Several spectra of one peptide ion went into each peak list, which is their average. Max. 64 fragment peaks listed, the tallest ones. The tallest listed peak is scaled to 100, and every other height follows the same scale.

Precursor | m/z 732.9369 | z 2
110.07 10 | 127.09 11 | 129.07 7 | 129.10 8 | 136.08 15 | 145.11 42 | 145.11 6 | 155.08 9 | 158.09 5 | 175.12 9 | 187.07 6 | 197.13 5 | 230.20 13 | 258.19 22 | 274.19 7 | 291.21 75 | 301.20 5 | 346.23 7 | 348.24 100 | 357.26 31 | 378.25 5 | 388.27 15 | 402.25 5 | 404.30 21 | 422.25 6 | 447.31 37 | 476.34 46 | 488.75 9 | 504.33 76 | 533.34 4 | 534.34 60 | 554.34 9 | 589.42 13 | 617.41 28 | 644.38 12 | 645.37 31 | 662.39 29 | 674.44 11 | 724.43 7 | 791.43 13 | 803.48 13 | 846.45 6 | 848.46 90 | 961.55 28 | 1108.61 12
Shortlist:
* (itraq4)-LVFLGEQSVGK(itraq4) | high
Modified residues: an iTRAQ 4-plex tag on the N-terminus and an iTRAQ 4-plex tag on K11; Chemical formula: C62[13C]6H113N15[15N]2O18; Matched intensity: 81%; Cleavages seen: 10 of 10; Order not shown by the fragments: none
Explained peaks:
348.24 → y2
848.46 → y7
504.33 → b3
291.21 → y1
534.34 → y4
476.34 → a3
145.11 → cleaved tag
447.31 → y3
645.37 → y5-NH3
357.26 → b2
662.39 → y5
961.55 → y8
617.41 → b4
258.19 → b1
791.43 → y6
230.20 → a1
589.42 → a4
803.48 → b6
644.38 → y5-H2O
1108.61 → y9
674.44 → b5
274.19 → y1-NH3
187.07 → internal GE

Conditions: The sample under study is from Plasmodium falciparum. Fragmentation: HCD.